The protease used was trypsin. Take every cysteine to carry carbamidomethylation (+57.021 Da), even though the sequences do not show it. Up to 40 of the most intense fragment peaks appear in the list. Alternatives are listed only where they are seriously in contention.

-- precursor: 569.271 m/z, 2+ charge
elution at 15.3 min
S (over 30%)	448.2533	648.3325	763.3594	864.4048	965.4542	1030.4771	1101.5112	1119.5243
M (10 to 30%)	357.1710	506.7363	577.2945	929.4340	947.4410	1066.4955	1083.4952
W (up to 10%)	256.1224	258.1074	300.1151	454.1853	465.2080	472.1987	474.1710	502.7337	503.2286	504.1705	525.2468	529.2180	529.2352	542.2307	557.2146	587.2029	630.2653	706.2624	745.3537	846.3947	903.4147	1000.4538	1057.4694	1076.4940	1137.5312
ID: ATTTDAEGMIK
Probability: 99%
Modified residues: none
Chemical formula: C46H80N12O19S
Calculated mass: 1136.5383 Da
Explained intensity: 58%
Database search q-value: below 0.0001
Neutral mass: 1136.527 Da
Stretches of unproven order: G8-K11
Marked peaks: b3-18 256.1224, int. AEG 258.1074, b4-18 357.1710, y4 448.2533, b5-18 472.1987, y10-17^2 525.2468, y5 577.2945, y6 648.3325, y7-18 745.3537, y7 763.3594, y8-18 846.3947, y8 864.4048, y9-18 947.4410, y9 965.4542, y10 1066.4955, p 1137.5312